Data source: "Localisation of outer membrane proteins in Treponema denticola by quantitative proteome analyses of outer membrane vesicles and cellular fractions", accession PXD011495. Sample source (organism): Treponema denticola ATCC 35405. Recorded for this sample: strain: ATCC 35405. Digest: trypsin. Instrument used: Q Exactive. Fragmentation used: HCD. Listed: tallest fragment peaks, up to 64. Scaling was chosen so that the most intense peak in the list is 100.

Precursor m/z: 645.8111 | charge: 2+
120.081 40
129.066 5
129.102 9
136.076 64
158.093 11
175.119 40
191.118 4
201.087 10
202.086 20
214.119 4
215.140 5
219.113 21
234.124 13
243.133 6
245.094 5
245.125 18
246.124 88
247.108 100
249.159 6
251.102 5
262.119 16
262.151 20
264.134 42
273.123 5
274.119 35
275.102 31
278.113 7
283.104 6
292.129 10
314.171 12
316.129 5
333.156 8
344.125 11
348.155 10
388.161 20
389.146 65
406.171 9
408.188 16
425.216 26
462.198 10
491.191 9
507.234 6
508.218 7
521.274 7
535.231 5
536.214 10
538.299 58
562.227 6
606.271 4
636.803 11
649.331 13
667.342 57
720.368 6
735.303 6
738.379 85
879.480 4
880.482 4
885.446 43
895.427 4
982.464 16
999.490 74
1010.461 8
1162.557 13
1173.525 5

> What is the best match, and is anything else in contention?
QYNFAELYSR
Confidence in the match: 99%

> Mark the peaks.
120.081 = imm(F), 136.076 = imm(Y), 158.093 = y1-NH3, 175.119 = y1, 191.118 = internal FA-CO, 201.087 = internal AE, 215.140 = internal EL-CO, 219.113 = internal FA, 234.124 = internal NF-CO, 243.133 = internal EL, 245.125 = y2-NH3, 251.102 = internal YS, 262.119 = internal NF, 262.151 = y2, 264.134 = a2, 274.119 = b2-H2O, 275.102 = b2-NH3, 278.113 = internal YN, 292.129 = b2, 314.171 = internal AEL, 333.156 = internal NFA, 348.155 = internal FAE, 388.161 = b3-H2O, 389.146 = b3-NH3, 406.171 = b3, 408.188 = y3-NH3, 425.216 = y3, 462.198 = internal NFAE, 521.274 = y4-NH3, 535.231 = b4-H2O, 536.214 = b4-NH3, 538.299 = y4, 606.271 = b5-H2O, 636.803 = parent-H2O++, 649.331 = y5-H2O, 667.342 = y5, 720.368 = y6-H2O, 738.379 = y6, 885.446 = y7, 982.464 = y8-NH3, 999.490 = y8, 1162.557 = y9

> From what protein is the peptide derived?
Transcription elongation factor GreA (greA, Q73J81), residues 528 to 537.

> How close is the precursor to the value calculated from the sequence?
Calculated m/z 645.8093 implies an error of +2.8 ppm.

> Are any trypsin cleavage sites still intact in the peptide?
There are none.